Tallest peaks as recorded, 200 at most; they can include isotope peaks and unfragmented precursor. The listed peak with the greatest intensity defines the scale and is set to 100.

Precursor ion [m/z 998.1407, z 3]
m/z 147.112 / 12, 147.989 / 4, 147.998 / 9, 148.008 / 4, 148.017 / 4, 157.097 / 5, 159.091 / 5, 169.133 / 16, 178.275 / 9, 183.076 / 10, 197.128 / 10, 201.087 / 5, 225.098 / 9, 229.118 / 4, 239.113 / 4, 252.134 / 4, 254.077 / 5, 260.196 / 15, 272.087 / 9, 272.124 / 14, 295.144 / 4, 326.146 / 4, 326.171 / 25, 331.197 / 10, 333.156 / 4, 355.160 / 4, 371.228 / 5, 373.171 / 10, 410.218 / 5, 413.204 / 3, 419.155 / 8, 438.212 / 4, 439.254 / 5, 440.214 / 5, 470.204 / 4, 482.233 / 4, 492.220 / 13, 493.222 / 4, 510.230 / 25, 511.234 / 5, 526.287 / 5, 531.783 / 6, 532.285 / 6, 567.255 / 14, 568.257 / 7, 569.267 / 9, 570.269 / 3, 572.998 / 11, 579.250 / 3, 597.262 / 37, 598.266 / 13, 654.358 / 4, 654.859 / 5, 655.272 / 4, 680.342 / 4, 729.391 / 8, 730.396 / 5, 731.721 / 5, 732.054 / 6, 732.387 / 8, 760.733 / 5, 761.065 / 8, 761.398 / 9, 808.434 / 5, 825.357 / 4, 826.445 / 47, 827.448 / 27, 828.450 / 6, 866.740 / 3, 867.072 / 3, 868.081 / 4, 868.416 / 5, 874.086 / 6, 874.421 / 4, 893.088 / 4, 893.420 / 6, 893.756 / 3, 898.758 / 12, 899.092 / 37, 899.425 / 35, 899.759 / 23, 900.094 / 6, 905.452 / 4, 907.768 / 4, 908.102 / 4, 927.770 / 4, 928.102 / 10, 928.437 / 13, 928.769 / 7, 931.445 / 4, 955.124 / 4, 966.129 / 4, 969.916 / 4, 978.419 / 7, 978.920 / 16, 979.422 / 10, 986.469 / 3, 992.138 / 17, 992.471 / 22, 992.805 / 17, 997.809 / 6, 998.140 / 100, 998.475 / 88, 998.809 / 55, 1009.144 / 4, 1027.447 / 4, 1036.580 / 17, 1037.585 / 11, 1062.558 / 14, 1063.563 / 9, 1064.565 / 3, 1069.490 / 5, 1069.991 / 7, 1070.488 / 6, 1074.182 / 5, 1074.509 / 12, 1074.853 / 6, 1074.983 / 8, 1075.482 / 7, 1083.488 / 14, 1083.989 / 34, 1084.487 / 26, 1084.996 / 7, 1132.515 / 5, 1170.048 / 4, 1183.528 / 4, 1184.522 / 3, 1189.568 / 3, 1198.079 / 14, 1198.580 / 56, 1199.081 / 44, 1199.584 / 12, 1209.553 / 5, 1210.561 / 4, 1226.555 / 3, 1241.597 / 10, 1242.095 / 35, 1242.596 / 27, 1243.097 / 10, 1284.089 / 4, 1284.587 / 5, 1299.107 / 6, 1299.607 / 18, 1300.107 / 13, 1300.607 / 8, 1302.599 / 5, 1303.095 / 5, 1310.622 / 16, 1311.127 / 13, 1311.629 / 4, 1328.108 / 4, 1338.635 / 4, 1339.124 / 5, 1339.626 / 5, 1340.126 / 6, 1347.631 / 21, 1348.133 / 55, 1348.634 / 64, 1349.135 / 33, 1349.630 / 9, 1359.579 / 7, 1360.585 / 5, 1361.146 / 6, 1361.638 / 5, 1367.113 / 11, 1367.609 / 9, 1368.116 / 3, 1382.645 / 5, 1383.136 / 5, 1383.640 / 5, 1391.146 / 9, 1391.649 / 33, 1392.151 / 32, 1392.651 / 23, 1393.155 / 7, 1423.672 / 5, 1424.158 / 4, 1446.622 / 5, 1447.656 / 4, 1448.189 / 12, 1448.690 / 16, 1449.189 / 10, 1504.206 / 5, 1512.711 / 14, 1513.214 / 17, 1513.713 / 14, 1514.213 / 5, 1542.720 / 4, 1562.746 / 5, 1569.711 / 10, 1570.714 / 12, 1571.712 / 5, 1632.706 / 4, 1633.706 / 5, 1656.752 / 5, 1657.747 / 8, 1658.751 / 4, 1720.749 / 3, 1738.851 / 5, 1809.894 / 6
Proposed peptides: none found
Observed mass: 2991.400 Da

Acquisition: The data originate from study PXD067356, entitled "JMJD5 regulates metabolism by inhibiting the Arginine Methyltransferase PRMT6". The study's record names Homo sapiens and Mus musculus. The protein sample was treated with trypsin for digestion. Recorded with HCD fragmentation (instrument: Orbitrap Fusion Lumos).